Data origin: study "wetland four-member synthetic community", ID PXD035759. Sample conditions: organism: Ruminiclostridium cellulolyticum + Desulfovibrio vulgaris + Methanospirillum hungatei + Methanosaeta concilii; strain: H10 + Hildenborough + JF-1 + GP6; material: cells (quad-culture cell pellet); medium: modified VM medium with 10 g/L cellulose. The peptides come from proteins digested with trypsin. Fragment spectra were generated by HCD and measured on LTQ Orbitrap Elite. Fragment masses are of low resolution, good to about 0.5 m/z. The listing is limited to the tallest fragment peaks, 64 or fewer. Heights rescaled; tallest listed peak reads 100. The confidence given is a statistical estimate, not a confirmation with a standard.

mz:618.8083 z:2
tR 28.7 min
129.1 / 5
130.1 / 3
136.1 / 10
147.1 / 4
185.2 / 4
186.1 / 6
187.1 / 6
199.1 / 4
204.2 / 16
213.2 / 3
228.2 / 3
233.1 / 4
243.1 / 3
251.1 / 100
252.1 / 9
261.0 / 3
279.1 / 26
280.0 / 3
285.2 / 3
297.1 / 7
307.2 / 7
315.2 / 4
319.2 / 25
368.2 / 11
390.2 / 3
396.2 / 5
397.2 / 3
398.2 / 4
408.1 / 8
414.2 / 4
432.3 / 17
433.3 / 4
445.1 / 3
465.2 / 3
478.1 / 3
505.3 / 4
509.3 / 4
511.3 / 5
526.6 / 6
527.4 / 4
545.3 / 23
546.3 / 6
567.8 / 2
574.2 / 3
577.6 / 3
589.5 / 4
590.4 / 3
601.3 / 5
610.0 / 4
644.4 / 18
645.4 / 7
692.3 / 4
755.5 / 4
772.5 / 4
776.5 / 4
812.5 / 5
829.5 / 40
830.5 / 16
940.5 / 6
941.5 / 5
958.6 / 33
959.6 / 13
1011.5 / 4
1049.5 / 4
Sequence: DYEGQVLIDGK
Confidence in the match: very strong
Modifications: none
Intensity explained: 75%
Protein: ABC transporter related (Ccel_1918, B8I3C3)
Position in protein: 56-66
Observed mass: 1235.602 Da
Order taken from the database: D1-Y2
Peak labels: [(129.1, "y1-H2O"), (136.1, "imm. Y"), (147.1, "y1"), (186.1, "y2-H2O"), (187.1, "y2-NH3"), (204.2, "y2"), (251.1, "a2"), (261.0, "b2-H2O"), (279.1, "b2"), (319.2, "y3"), (390.2, "b3-H2O"), (408.1, "b3"), (414.2, "y4-H2O"), (432.3, "y4"), (433.3, "y4 M+1"), (465.2, "b4"), (527.4, "y5-H2O"), (545.3, "y5"), (546.3, "y5 M+1"), (644.4, "y6"), (645.4, "y6 M+1"), (692.3, "b6"), (755.5, "y7-NH3"), (772.5, "y7"), (812.5, "y8-NH3"), (829.5, "y8"), (830.5, "y8 M+1"), (940.5, "y9-H2O"), (958.6, "y9"), (959.6, "y9 M+1")]